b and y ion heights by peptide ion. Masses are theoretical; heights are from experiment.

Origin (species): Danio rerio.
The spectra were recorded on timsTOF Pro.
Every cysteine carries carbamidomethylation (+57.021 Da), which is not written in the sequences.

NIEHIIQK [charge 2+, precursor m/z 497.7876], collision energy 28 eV
848.462, 16 <b7> / 767.441, 45 <y6> / 720.404, 21 <b6> / 638.398, 31 <y5> / 607.320, 83 <b5> / 501.340, 26 <y4> / 494.236, 100 <b4> / 388.255, 40 <y3>
357.177, 53 <b3> / 228.134, 25 <b2>

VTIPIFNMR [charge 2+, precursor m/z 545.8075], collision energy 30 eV
916.496, 94 <b8> / 890.492, 81 <y7> / 777.408, 62 <y6> / 680.355, 21 <y5> / 567.271, 52 <y4> / 420.202, 58 <y3> / 314.207, 100 <b3>

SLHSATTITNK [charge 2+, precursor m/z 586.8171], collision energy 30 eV
1026.521, 16 <b10> / 972.511, 7 <y9> / 912.479, 15 <b9> / 835.452, 26 <y8> / 811.431, 46 <b8> / 748.420, 39 <y7> / 698.347, 26 <b7> / 677.383, 26 <y6>
597.299, 6 <b6> / 576.335, 52 <y5> / 496.251, 26 <b5> / 475.287, 19 <y4> / 425.214, 34 <b4> / 362.203, 39 <y3> / 338.182, 100 <b3> / 261.156, 16 <y2>